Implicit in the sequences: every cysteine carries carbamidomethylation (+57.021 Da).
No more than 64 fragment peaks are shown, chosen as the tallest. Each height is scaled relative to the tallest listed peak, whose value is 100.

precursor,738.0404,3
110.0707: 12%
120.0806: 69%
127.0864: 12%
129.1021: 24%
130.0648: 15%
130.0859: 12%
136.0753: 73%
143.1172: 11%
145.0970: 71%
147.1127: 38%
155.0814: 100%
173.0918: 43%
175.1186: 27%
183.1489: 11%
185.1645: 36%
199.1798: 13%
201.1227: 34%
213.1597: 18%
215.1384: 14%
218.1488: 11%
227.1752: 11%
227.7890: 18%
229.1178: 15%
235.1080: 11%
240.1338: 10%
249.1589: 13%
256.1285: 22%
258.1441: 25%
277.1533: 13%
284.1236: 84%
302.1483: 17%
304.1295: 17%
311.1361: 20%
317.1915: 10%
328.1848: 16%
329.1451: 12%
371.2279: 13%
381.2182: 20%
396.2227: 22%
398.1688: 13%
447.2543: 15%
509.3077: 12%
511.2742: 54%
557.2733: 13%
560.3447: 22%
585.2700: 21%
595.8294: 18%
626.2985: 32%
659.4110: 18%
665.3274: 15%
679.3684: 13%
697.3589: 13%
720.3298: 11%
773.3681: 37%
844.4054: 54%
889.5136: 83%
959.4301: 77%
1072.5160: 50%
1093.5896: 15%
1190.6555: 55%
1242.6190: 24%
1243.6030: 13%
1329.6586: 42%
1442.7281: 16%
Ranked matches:
- TASSFYLLSGLLDAFDGHAAR, 99%
Modifications: none | Formula: C100H150N26O31 | Theoretical neutral mass: 2211.0960 Da | Error: +1.5 ppm | Share of listed intensity explained: 58% | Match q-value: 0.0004 | Source protein: CDP-diacylglycerol--inositol 3-phosphatidyltransferase (Cdipt, Q8VDP6) | Neutral mass: 2211.099 Da | Termini: one end was not made by the enzyme | Order taken from the database: T1-A2, S3-L7, G10-L11, G17-H18
Peak labels:
110.0707,imm H
120.0806,imm F
136.0753,imm Y
145.0970,a2
155.0814,b2-H2O
173.0918,b2
175.1186,y1
199.1798,internal LL-CO
201.1227,internal LS
227.1752,internal LL
229.1178,internal LD
235.1080,internal SF
240.1338,internal LSG-H2O
249.1589,internal YL-CO
258.1441,internal LSG
277.1533,internal YL
311.1361,internal FY
317.1915,y3
329.1451,b4-H2O
371.2279,internal LLSG
398.1688,internal SFY
511.2742,y5
626.2985,y6
665.3274,y13^2+
773.3681,y7
844.4054,y8
959.4301,y9
1072.5160,y10
1242.6190,y12
1329.6586,y13
1442.7281,y14

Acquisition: Sampled organism(s): Mus musculus. Digestion of the proteins employed trypsin. Mass spectrometer Orbitrap Exploris 480, fragmentation HCD.